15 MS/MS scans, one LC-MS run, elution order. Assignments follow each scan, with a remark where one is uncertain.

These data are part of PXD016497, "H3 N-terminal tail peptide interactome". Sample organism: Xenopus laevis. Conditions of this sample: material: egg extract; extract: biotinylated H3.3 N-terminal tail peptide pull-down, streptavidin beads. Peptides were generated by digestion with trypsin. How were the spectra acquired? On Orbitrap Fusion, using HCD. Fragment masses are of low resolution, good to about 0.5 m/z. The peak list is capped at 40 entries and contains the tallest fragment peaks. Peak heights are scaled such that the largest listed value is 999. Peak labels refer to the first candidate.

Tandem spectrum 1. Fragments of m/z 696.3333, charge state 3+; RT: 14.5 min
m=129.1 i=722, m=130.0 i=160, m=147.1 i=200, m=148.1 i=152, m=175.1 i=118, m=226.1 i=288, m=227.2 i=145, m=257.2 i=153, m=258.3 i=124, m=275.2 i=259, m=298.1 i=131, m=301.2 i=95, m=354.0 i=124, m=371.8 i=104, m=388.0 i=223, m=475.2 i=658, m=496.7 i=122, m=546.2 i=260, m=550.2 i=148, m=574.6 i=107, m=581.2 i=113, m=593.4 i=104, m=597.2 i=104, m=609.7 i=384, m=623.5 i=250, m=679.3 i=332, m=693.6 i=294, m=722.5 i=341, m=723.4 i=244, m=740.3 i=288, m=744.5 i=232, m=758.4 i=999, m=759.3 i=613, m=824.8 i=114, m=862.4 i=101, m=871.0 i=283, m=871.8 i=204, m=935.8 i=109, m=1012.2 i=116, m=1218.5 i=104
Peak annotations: b3-NH3 298.1, y4 475.2, b5-NH3 550.2, b11²⁺ 574.6, b17³⁺ or y12-H2O²⁺ 581.2, b12²⁺ 609.7, b14²⁺ 722.5, b15²⁺ 758.4, b17-NH3²⁺ or b17-H2O²⁺ 862.4, b17²⁺ 871.0, b12 1218.5
Best hit: KGEDHGRQPAAAPEAPQQAE, probability 90%
Bond coverage: 6 of 19

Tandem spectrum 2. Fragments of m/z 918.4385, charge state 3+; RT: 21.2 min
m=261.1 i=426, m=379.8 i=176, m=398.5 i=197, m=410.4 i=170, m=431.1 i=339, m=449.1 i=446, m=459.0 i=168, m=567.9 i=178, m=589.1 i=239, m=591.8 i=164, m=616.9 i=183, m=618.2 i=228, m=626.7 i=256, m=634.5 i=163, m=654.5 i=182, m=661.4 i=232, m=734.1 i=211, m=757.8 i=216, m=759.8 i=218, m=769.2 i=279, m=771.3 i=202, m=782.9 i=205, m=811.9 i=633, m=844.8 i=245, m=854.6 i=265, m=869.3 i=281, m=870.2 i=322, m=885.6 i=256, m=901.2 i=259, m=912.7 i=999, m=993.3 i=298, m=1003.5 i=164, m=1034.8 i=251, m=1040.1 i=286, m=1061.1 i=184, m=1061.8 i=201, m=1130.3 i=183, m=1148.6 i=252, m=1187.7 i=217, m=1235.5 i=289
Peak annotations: y3 261.1, a4 or y5-H2O 431.1, y5 449.1, b4 459.0, y12²⁺ 618.2, b14²⁺ 759.8, b21³⁺ 769.2, y23³⁺ 811.9, b8 or y9 869.3, b25³⁺ 870.2, b16²⁺ 885.6, precursor-H2O³⁺ 912.7, b19²⁺ 1040.1, y20²⁺ 1061.1, y12 1235.5
Best hit: YSAHSSHVTNVSFTHNDGHLISTGGK, probability 90%
Bond coverage: 9 of 25

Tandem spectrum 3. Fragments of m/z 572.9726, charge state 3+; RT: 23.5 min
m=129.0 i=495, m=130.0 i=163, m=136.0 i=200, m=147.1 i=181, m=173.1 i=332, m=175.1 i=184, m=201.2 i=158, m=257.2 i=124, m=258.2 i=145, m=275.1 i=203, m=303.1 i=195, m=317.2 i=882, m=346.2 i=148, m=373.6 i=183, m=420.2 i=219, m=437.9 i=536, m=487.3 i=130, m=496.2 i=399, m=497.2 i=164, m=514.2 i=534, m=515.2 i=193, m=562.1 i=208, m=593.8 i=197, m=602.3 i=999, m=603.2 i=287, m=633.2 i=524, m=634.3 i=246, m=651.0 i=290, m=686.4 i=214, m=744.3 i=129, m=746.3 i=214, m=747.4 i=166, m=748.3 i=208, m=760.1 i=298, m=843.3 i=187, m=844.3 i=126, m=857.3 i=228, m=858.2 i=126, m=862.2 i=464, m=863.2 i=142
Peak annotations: a1 or y1-H2O 129.0, b2²⁺ 136.0, y1 147.1, y2 275.1, b5²⁺ 317.2, y3 346.2, b6²⁺ 373.6, b7²⁺ 437.9, b8²⁺ 487.3, b4 496.2, y5 514.2, y5+i 515.2, b10²⁺ 602.3, b5 633.2, b5+i 634.3, b11²⁺ 651.0, b12²⁺ 686.4, y7 744.3, b6 746.3, y8 843.3, y8+i 844.3
Best hit: RLPEHIQVDDPAAQK, probability 99%
Bond coverage: 11 of 14

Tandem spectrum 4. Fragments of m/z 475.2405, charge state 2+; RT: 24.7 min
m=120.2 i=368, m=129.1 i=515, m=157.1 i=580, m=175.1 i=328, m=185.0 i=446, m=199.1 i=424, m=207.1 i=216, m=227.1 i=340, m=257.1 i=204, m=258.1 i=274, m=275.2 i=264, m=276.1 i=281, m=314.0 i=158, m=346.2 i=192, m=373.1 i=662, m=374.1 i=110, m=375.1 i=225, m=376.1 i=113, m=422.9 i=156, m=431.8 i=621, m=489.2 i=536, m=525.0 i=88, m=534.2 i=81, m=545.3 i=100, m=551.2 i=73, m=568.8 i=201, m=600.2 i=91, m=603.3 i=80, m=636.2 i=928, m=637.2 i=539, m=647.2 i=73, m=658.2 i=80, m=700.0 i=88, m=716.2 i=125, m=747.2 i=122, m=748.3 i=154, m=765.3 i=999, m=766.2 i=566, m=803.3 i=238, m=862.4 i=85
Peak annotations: imm F 120.2, a2 or y1-H2O 157.1, y1 175.1, b2 185.0, y2-H2O 258.1, y2 276.1, b3 314.0, y3 375.1, y7²⁺ 431.8, y4 489.2, y5 636.2, y6-H2O or a7 747.2, y6-NH3 748.3, y6 765.3, y6+i 766.2, y7 862.4
Best hit: SPEFNVTR, probability 99%
Bond coverage: 7 of 7

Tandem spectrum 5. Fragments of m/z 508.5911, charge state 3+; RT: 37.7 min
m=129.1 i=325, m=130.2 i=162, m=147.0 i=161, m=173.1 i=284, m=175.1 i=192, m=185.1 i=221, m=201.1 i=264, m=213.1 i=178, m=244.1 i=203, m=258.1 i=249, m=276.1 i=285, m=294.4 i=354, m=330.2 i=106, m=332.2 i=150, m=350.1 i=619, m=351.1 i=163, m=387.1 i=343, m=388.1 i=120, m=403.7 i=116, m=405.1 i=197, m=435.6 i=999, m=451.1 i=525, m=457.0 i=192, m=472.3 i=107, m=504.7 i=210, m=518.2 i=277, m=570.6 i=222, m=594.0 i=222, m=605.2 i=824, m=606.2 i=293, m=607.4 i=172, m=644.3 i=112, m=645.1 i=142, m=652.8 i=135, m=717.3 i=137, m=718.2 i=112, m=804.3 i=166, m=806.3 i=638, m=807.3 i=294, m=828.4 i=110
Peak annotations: y1-H2O 129.1, y1 147.0, a2 185.1, b2 213.1, y2-H2O 258.1, y2 276.1, b3-H2O 332.2, b3 350.1, b3+i 351.1, y3-H2O 387.1, b7²⁺ 403.7, y3 405.1, b8-H2O²⁺ 451.1, y4 518.2, y5 605.2, y5+i 606.2, b7 806.3, b7+i 807.3
Best hit: LVHPDEDISLEEK, probability 99%
Bond coverage: 8 of 12

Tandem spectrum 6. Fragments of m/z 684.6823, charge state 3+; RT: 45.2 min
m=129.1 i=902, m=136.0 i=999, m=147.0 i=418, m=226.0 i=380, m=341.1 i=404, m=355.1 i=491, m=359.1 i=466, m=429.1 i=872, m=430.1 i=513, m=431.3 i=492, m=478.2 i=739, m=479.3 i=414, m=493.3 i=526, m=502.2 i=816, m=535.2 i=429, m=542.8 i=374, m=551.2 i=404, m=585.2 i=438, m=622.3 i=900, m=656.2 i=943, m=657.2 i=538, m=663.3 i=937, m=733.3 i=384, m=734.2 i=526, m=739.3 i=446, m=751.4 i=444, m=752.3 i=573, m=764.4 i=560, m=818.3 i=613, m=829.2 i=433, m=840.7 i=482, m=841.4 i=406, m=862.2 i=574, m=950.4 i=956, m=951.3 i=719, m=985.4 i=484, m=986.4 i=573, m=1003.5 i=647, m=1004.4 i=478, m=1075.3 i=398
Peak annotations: y1-H2O 129.1, imm Y 136.0, y1 147.0, y4 478.2, b8²⁺ 502.2, y5 535.2, y6 622.3, b6 739.3, y7 751.4, y9 950.4, y9+i 951.3, b8 1003.5, b8+i 1004.4
Best hit: GWRLPEYTVAQESGPPHK, probability 90%
Bond coverage: 8 of 17

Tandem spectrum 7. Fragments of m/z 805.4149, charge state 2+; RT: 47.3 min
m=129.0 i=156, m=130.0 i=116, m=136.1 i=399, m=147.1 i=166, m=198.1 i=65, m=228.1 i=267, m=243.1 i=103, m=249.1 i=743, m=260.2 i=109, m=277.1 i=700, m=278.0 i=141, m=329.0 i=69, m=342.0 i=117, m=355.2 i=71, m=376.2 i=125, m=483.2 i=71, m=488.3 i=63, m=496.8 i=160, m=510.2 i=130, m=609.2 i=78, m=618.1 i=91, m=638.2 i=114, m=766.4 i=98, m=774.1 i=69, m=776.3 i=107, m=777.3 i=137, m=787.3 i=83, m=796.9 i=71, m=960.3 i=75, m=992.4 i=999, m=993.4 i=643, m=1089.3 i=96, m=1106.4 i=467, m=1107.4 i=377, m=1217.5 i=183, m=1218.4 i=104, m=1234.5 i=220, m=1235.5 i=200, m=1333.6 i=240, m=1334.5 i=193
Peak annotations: y1-H2O 129.0, y1 147.1, y2-NH3 243.1, a2 249.1, y2 260.2, b2 277.1, b3 376.2, y8²⁺ 496.8, y4 510.2, y10²⁺ or b5 618.1, y5 638.2, y6 766.4, y8 992.4, y8+i 993.4, y9 1106.4, y9+i 1107.4, y10-NH3 1217.5, y10-NH3+i 1218.4, y10 1234.5, y10+i 1235.5, y11 1333.6, y11+i 1334.5
Best hit: YIVQNPEQQSYLK, probability 99%
Bond coverage: 9 of 12

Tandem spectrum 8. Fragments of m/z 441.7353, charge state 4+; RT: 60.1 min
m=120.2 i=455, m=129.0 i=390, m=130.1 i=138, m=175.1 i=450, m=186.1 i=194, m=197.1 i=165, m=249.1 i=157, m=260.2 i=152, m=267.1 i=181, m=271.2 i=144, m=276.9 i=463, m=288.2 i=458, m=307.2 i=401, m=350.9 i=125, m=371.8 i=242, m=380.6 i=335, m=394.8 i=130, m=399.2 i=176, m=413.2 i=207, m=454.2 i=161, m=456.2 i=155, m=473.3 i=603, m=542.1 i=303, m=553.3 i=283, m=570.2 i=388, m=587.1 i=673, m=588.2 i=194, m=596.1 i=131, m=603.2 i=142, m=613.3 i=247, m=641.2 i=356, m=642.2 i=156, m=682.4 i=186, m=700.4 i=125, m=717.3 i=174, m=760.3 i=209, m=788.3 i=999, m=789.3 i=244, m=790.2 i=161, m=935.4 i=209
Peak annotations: imm F 120.2, b2 129.0, y1 175.1, y2 288.2, y6²⁺ 350.9, b7²⁺ 394.8, y3-NH3 399.2, b4 413.2, y4-NH3 456.2, y4 473.3, b5 542.1, y9-H2O²⁺ 553.3, y5 587.1, y5+i 588.2, a6 613.3, b6 641.2, b6+i 642.2, y6 700.4, b7 788.3, b7+i 789.3, b8 935.4
Best hit: AGQREVFFELNGQLR, probability 99%
Bond coverage: 11 of 14

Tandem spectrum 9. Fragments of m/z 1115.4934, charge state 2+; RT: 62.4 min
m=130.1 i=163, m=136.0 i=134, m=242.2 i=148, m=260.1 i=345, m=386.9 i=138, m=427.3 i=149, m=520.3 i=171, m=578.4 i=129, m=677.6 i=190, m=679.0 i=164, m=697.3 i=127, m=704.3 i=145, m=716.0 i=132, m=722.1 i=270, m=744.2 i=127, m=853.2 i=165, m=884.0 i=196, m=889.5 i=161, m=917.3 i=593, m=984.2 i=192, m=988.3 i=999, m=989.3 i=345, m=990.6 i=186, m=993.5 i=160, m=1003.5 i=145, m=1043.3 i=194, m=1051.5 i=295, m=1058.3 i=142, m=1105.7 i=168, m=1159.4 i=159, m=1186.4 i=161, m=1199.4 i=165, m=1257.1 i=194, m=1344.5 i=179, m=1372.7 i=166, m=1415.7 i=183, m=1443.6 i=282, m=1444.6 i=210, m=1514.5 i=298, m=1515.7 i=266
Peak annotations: imm Y 136.0, b4-NH3 427.3, y6 716.0, a8 889.5, b8 917.3, b9 988.3, b9+i 989.3, b11 1186.4, b12 1372.7, a13 1415.7, b13 1443.6, b13+i 1444.6, b14 1514.5, b14+i 1515.7
Best hit: SNQNSRTEAPTWAAQDSGFY, probability 90%
Bond coverage: 6 of 19

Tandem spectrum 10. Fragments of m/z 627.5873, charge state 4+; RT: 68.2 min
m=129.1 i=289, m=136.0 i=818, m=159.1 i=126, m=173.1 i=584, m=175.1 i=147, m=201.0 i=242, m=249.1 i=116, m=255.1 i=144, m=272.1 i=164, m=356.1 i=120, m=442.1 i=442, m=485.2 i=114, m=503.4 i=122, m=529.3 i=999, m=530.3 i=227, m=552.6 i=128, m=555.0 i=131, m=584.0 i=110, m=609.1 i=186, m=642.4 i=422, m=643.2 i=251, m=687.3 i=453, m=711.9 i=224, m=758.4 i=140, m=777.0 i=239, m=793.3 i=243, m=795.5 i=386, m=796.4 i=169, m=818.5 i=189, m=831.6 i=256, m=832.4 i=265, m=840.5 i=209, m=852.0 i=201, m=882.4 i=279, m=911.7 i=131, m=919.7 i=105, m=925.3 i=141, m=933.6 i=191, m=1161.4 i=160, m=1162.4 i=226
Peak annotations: imm Y 136.0, a2 159.1, y1 175.1, y2-NH3 255.1, y2 272.1, y4 442.1, y5 529.3, y5+i 530.3, y6 642.4, b15²⁺ 795.5, b8 832.4, b16²⁺ 852.0, y16²⁺ 882.4, b17²⁺ 933.6
Best hit: VSFARPSSESIKDANLYISGLPR, probability 99%
Bond coverage: 9 of 22

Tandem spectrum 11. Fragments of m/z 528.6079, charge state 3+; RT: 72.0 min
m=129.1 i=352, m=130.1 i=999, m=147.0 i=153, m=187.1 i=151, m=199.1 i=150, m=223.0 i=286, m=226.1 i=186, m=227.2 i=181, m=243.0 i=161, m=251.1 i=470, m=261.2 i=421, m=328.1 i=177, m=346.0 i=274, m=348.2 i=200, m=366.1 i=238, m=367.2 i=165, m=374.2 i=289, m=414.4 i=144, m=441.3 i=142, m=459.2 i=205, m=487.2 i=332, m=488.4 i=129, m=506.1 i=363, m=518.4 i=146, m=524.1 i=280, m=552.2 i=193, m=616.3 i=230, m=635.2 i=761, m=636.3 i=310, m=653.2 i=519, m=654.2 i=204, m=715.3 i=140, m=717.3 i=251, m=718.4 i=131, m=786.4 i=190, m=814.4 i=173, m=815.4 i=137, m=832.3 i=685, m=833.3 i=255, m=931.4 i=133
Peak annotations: y1-H2O 129.1, y1-NH3 130.1, y1 147.0, a2 223.0, y2-H2O 243.0, b2 251.1, y2 261.2, b3 366.1, y3 374.2, y4 487.2, y4+i 488.4, b4 552.2, y5 616.3, b5-H2O 635.2, b5-H2O+i 636.3, b5 653.2, b5+i 654.2, y6 717.3, y6+i 718.4, y7 832.3, y7+i 833.3, y8 931.4
Best hit: HLDWTVDTELLNK, probability 99%
Bond coverage: 11 of 12

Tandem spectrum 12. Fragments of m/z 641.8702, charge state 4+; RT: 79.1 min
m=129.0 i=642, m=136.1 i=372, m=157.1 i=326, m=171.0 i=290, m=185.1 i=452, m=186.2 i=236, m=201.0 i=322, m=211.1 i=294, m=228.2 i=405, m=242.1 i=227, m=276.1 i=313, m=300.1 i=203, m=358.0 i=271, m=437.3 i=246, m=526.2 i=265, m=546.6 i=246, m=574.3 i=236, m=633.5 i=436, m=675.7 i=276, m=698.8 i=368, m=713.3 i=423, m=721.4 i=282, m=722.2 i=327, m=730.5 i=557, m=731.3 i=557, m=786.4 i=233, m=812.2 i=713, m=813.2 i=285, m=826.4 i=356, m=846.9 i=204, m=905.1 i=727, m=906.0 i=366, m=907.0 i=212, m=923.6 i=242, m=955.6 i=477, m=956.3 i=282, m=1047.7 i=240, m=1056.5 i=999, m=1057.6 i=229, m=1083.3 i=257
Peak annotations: y1-H2O 129.0, a2 157.1, b2 185.1, y4 358.0, y6 526.2, y20³⁺ 698.8, y17²⁺ 905.1, y18²⁺ 955.6, y20²⁺ 1047.7, y21²⁺ 1083.3
Best hit: LATNAAITVLRVDQIIM[Oxidation]AKPAGGPK, probability 90%
Bond coverage: 7 of 24

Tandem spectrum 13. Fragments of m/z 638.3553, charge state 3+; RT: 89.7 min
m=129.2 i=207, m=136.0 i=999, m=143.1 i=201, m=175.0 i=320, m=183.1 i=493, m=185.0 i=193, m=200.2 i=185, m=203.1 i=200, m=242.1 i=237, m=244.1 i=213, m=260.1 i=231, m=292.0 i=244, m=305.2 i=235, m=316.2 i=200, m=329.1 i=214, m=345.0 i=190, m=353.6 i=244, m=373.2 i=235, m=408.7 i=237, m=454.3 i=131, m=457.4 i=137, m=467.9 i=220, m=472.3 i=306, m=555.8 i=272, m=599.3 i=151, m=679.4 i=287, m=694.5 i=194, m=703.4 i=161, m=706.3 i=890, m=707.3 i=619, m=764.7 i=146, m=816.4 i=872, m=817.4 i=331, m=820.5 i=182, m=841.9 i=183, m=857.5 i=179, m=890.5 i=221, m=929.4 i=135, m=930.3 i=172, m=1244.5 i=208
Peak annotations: imm Y 136.0, y1 175.0, b2-NH3 183.1, b2 200.2, y3 329.1, y7²⁺ 408.7, y12²⁺ or b13²⁺ 679.4, y14²⁺ 764.7, y7 816.4, y7+i 817.4, b16²⁺ 841.9, y16²⁺ 857.5, y8 929.4, y11 1244.5
Best hit: AQDAGLLSDIIPYKVPGR, probability 99%
Bond coverage: 8 of 17

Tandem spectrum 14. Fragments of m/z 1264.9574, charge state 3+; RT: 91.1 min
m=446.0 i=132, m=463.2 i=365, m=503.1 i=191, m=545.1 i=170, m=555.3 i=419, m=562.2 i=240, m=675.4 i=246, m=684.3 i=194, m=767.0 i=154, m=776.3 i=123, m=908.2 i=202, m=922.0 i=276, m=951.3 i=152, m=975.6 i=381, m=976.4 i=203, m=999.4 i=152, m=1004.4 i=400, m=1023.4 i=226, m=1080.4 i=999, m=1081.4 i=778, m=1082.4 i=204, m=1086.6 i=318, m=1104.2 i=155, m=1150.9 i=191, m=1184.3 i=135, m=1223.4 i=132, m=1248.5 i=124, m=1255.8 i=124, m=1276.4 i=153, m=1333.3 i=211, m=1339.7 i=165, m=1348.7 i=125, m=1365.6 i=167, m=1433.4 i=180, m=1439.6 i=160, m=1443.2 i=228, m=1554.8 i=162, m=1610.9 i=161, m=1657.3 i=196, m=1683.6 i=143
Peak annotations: y4 463.2, b5 555.3, y5 562.2, y6 675.4, b16²⁺ 776.3, b19²⁺ 922.0, y8 951.3, y20²⁺ 975.6, y21²⁺ 1004.4, b11 1080.4, b11+i 1081.4, y13 or b14 1365.6, y30²⁺ 1443.2, y34-H2O²⁺ 1610.9, b35-NH3²⁺ or b35-H2O²⁺ 1657.3
Best hit: IRVGEPGQAGDPGMVSAYGAGLEGGTTGNAAEFIVNTTK, probability 75% or IRVGEPGQAGDPGMVSAYGPGLEGGTTGSAAEFIVNTTK at M+1, probability 10%
More than one sequence is compatible with the scan.

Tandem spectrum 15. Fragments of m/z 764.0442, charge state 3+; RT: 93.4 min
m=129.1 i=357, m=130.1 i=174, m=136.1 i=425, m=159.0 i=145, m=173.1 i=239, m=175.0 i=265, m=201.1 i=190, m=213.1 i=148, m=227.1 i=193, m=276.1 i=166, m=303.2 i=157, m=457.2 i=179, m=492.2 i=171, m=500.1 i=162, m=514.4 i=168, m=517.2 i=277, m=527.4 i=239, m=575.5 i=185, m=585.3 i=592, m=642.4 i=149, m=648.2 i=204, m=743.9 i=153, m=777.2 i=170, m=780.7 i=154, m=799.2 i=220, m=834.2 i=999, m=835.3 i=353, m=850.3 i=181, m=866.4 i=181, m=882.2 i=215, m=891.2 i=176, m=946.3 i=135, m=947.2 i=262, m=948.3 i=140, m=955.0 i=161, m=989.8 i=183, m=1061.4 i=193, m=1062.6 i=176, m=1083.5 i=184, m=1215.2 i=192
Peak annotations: a2 129.1, y1 175.0, y2 276.1, y4-NH3 500.1, y4 517.2, b7 642.4, y5 648.2, y6 777.2, y7 834.2, y7+i 835.3, y8 or y16²⁺ 947.2
Best hit: VGIGAFPTEQNNDIGEMLQTR, probability 90%
Bond coverage: 7 of 20